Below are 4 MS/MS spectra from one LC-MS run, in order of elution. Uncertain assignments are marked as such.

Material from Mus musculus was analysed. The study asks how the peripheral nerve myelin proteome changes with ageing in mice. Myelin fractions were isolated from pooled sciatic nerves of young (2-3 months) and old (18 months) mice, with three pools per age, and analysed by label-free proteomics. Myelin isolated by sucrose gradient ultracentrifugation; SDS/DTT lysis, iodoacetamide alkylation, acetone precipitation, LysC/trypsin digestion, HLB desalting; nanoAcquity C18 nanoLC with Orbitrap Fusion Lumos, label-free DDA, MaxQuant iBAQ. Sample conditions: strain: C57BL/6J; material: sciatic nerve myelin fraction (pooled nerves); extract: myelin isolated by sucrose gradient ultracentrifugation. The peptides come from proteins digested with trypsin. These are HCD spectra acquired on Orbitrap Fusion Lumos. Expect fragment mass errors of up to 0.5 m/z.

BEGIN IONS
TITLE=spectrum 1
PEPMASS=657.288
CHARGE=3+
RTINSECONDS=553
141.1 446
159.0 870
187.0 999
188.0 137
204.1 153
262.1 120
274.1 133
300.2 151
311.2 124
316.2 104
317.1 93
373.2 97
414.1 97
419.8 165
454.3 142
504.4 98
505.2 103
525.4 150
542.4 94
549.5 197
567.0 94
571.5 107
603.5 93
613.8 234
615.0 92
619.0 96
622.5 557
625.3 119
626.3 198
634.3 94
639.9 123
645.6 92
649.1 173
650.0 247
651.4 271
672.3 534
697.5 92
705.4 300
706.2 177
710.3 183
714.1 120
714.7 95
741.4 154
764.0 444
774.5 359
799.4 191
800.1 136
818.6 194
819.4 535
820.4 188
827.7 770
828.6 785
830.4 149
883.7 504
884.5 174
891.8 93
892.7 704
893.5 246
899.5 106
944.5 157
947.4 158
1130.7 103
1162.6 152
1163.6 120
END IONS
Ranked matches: {"GEEGAVQHSQQGQEN[Deamidated]QDK": 0.55, "GEEGAVQHSQQGQENQ[Deamidated]DK": 0.25, "GEEGAVQHSQQGQ[Deamidated]ENQDK": 0.10}
The doubt is over which residue is modified.
Protein match: AHNAK nucleoprotein 2 (Ahnak2, A0A7N9VR94)
Fragment ions for the leading candidate: 159.0 is a2; 187.0 is b2; 262.1 is y2; 316.2 is b3; 373.2 is b4 or y3-NH3; 505.2 is y4; 634.3 is y5; 651.4 is prec-H2O^3+; 714.7 is y12^2+; 764.0 is y13^2+; 799.4 is y14^2+; 819.4 is y7; 820.4 is y7 isotope; 827.7 is y15^2+; 892.7 is y16^2+; 947.4 is y8; 1162.6 is y10; 1163.6 is y10 isotope

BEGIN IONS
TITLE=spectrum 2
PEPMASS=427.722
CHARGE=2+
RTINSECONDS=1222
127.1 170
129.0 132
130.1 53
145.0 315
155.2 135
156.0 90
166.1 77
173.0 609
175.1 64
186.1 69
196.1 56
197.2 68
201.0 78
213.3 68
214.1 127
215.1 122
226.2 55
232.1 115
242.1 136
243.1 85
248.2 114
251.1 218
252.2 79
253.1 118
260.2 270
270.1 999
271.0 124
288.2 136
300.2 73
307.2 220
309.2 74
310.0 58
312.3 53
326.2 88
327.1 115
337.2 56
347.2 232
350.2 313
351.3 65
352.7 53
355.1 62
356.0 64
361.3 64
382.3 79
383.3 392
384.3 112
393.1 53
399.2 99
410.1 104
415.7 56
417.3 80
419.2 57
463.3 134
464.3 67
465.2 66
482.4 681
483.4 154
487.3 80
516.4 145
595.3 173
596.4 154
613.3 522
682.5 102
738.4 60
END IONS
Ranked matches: {"DGSIVIHN": 0.99}
Monoisotopic mass: 853.4294 Da; Backbone bonds with an ion: 5 of 7; Protein match: Myelin protein P0 (Mpz, P27573); Termini: one end was not made by the enzyme
Fragment ions: 145.0 is a2; 173.0 is b2; 232.1 is a3; 242.1 is b3-H2O; 253.1 is y2-NH3; 260.2 is b3; 270.1 is y2; 383.3 is y3; 384.3 is y3 isotope; 482.4 is y4; 483.4 is y4 isotope; 595.3 is y5; 682.5 is y6

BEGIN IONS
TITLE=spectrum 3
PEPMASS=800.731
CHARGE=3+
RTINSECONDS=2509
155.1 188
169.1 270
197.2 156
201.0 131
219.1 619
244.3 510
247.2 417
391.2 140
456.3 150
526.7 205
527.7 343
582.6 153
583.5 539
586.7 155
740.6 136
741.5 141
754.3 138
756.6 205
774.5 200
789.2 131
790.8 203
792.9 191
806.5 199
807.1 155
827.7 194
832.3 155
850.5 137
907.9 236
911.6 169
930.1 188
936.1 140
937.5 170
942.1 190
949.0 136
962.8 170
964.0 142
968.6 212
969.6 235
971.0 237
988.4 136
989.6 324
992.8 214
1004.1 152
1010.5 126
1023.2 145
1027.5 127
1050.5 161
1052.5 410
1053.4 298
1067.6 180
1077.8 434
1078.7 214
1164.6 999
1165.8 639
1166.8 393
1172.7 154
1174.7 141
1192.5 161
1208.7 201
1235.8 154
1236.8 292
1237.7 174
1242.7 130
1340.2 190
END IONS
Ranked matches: {"M[Oxidation]VTGALGTPADLAPVDVEFSFPK and a sodium ion in place of a proton (+21.982 Da), position not fixed by the fragments": 0.85, "something unlisted": 0.15}
Protein match: Periaxin (Prx, O55103)
Fragment ions: 219.1 is a2; 244.3 is y2; 247.2 is b2; 391.2 is y3; 526.7 is b11^2+; 583.5 is b12^2+; 774.5 is b16^2+; 827.7 is y15^2+; 968.6 is y8; 989.6 is y19-H2O^2+; 1052.5 is b11; 1053.4 is b11 isotope; 1067.6 is y9; 1077.8 is y21^2+; 1164.6 is y10; 1165.8 is y10 isotope; 1235.8 is y11; 1236.8 is b13; 1237.7 is b13 isotope

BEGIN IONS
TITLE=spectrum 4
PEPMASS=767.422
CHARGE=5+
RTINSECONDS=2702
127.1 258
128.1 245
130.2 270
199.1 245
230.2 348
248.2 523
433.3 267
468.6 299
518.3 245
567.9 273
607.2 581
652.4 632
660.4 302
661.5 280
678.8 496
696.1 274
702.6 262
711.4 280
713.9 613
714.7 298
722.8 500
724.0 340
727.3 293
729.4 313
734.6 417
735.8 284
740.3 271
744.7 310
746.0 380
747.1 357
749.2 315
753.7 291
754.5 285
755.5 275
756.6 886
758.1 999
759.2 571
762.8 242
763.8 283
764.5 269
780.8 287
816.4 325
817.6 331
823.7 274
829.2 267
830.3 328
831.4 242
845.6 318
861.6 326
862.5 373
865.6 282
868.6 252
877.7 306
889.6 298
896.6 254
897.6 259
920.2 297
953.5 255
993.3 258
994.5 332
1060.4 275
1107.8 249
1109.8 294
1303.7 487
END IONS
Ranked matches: {"HYHENIAAVVFAYVVTLIYVVHAVFSLIRWKSS as its M+1 isotope": 0.40, "something unlisted": 0.60}
Fragment ions: 433.3 is b7^2+; 468.6 is b8^2+; 518.3 is b9^2+; 567.9 is b10^2+; 740.3 is y19^3+; 763.8 is prec-H2O^5+; 889.6 is y7; 896.6 is y15^2+; 953.5 is y16^2+; 1060.4 is y18^2+; 1109.8 is y19^2+